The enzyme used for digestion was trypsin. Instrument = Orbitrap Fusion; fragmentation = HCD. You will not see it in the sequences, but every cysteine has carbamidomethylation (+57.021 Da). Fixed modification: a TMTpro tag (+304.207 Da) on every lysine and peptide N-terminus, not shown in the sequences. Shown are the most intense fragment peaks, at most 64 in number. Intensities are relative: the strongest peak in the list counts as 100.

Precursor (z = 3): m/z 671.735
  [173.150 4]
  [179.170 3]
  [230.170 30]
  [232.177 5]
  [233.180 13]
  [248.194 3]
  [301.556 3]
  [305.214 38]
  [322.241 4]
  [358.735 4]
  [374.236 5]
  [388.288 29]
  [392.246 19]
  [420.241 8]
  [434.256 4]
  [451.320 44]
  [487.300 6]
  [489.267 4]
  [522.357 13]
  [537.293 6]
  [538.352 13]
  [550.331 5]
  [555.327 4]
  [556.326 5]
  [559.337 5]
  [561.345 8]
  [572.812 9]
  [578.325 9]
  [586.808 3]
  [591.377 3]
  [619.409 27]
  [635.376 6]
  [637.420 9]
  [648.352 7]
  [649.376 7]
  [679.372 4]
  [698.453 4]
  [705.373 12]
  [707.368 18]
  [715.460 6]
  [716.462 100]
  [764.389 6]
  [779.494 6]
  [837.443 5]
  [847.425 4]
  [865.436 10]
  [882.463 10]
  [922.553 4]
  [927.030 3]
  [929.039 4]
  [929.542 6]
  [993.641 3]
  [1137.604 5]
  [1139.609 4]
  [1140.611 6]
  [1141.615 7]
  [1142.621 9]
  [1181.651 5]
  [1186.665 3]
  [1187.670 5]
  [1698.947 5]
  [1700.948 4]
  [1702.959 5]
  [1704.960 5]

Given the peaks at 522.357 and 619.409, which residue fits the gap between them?
Observed difference: 97.052. Matching residue: proline (P). Residue mass: 97.053.

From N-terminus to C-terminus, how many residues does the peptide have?
10 amino acid residues.

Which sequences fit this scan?
1) SWEGTKPPAK (prob. 99%)

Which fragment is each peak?
y4 at 716.46; y1 at 451.32; tag ion at 305.21; y3 at 619.41; b1 at 392.25; b3 at 707.37; y2 at 522.36; b5 at 865.44; b2 at 578.33; b6++ at 649.38; b4 at 764.39; a2 at 550.33; a5 at 837.44; y4++ at 358.74; b5-H2O at 847.43; y4-H2O at 698.45; a3 at 679.37; int. GTK at 591.38

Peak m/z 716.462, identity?
m/z 716.462 is assigned as y4, that is, the last 4 residues (PPAK), charge 1+.